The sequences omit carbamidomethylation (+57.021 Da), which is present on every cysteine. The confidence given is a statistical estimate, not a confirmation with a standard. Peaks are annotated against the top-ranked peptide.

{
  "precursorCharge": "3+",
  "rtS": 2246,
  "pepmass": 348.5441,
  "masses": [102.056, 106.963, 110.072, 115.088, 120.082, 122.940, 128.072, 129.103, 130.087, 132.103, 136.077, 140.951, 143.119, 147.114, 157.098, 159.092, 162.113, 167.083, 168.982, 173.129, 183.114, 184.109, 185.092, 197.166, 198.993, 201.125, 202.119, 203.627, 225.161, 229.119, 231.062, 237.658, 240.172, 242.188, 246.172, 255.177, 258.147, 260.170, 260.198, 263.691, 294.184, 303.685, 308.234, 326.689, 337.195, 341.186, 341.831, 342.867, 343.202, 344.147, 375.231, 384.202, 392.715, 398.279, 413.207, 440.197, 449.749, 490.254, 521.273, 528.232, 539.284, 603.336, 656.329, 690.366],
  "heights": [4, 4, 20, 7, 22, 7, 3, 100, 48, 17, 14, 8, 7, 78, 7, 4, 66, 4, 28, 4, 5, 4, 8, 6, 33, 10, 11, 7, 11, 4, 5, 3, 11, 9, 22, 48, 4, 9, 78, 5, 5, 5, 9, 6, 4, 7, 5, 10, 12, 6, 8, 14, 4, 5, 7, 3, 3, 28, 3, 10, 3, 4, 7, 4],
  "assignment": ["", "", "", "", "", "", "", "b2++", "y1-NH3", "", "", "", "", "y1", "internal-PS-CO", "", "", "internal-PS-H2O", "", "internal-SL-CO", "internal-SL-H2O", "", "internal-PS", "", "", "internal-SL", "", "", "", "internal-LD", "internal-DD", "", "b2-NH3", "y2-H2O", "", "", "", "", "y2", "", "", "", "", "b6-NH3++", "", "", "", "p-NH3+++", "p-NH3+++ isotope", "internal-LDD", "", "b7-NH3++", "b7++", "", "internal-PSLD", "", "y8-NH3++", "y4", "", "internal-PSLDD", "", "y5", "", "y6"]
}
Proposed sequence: KKPSLDDLK (confidence 0.99)
Monoisotopic mass: 1042.6023 Da
Mass error: +7.9 ppm
Share of listed intensity explained: 52%
Measured neutral mass: 1042.610 Da
Order taken from the database: none

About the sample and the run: Sample origin: Homo sapiens. Experimental condition: method: Q Exactive, LC-MS/MS. Proteins were proteolysed with trypsin. Fragmentation: HCD.